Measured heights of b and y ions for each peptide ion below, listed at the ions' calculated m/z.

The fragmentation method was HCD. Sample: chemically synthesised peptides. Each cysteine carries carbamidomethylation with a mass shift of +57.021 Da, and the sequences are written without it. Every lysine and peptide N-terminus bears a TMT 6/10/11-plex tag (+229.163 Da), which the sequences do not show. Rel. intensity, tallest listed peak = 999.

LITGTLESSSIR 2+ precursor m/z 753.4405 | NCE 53
175.119	749	y_1
288.203	110	y_2
343.254	999	b_1
375.235	60	y_3
456.338	330	b_2
462.267	40	y_4
549.299	100	y_5
557.386	150	b_3
614.407	210	b_4
678.342	10	y_6
715.455	200	b_5
828.539	40	b_6
949.495	10	y_9
957.582	10	b_7

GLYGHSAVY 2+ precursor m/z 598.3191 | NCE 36
182.081	30	y_1
281.150	30	y_2
287.192	20	b_1
379.213	460	b_5^2
400.276	80	b_2
422.729	569	b_6^2
458.248	140	b_7^2
507.782	20	b_8^2
563.339	170	b_3
620.361	999	b_4
757.419	70	b_5
844.451	30	b_6
915.489	20	b_7

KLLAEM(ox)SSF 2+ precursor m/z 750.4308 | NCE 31
166.086	110	y_1
253.118	130	y_2
340.150	50	y_3
442.820	270	b_4^2
487.186	40	y_4
507.342	999	b_5^2
580.859	699	b_6^2
587.428	240	b_1
624.375	629	b_7^2
667.891	589	b_8^2
813.596	270	b_3
884.633	240	b_4
913.434	20	y_8
1013.676	310	b_5
1160.711	60	b_6
1247.743	30	b_7

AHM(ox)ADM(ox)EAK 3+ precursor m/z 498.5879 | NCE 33
219.637	150	b_2^2
293.154	619	b_3^2
301.207	110	b_1
328.673	270	b_4^2
376.276	619	y_1
386.186	949	b_5^2
438.266	450	b_2
447.313	999	y_2
459.704	380	b_6^2
524.225	280	b_7^2
576.355	669	y_3
585.302	120	b_3
723.391	160	y_4
838.418	140	y_5

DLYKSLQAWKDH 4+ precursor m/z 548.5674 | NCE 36
156.077	569	y_1
271.104	290	y_2
314.684	110	y_3^2
345.197	100	b_1
407.724	160	y_4^2
443.243	110	y_5^2
458.281	130	b_2
489.805	380	b_4^2
507.272	10	y_6^2
524.308	150	y_9^3
533.321	589	b_5^2
589.863	490	b_6^2
616.357	30	y_11^3
621.345	50	b_3
628.362	290	y_3
641.055	390	b_10^3
653.892	599	b_7^2
679.398	999	b_11^3
689.411	340	b_8^2
782.450	50	b_9^2
814.441	120	y_4
867.491	20	y_10^2
885.478	110	y_5
1013.537	20	y_6

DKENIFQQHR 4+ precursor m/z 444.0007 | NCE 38
156.593	10	y_2^2
175.119	140	y_1
312.178	70	y_2
345.197	20	b_1
351.731	90	b_2^2
416.252	290	b_3^2
440.236	110	y_3
473.274	999	b_4^2
529.816	150	b_5^2
568.295	130	y_4
603.350	30	b_6^2
715.363	60	y_5

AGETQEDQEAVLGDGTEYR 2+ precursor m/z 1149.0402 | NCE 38
175.119	230	y_1
301.207	210	b_1
338.182	430	y_2
358.229	110	b_2
467.225	30	y_3
487.271	320	b_3
568.273	20	y_4
588.319	140	b_4
625.294	999	y_5
716.378	140	b_5
740.321	40	y_6
797.342	110	y_7
845.420	120	b_6
910.427	90	y_8
960.447	270	b_7
1009.495	40	y_9
1080.532	90	y_10
1088.506	60	b_8
1209.575	30	y_11
1217.548	110	b_9
1288.585	110	b_10
1337.633	130	y_12
1387.654	60	b_11
1452.660	30	y_13
1500.738	20	b_12
1581.703	20	y_14
1672.786	20	b_14